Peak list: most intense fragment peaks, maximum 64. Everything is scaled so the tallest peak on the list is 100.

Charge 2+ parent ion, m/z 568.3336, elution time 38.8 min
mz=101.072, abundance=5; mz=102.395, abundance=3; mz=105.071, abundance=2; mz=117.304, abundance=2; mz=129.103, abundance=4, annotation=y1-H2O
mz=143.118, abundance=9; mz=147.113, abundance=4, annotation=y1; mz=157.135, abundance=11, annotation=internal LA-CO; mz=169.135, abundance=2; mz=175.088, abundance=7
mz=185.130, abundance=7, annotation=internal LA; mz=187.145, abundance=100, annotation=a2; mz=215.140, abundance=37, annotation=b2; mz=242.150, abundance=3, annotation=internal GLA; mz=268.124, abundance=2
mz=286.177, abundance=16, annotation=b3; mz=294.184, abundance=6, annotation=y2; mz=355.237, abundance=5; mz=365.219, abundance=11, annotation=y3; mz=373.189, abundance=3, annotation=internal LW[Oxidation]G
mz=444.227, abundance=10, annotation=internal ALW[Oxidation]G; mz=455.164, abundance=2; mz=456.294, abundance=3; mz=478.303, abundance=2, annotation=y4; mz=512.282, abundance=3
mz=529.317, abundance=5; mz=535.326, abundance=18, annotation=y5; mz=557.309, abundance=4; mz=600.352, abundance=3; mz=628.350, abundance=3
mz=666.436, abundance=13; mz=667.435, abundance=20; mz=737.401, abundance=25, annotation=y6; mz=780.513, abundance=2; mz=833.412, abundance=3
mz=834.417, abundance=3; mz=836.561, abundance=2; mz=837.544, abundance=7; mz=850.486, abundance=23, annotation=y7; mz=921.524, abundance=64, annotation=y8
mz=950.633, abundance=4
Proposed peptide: TLALW[Oxidation]GLAFK 90%
Modifications: oxidation on W5
Precursor error: +7.8 ppm
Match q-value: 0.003
Source protein: UDP-glucose 6-dehydrogenase (C3Y92_12650, A0A4P6I2H5)
Position in protein: 320-329
Observed mass: 1134.653 Da
Order not shown by the fragments: T1-L2

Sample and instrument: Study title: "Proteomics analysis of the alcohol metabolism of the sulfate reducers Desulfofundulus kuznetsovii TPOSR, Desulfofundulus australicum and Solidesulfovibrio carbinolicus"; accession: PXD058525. Mid-exponential cells pelleted, sonicated, reduced (DTT), urea-denatured, acrylamide-alkylated, protein aggregation capture on magnetic beads, on-bead trypsin digestion, C8 cleanup; label-free nLC-MS/MS on Orbitrap Exploris 480. Peptides were generated by digestion with trypsin. The instrument was Orbitrap Exploris 480, and the fragmentation method was HCD.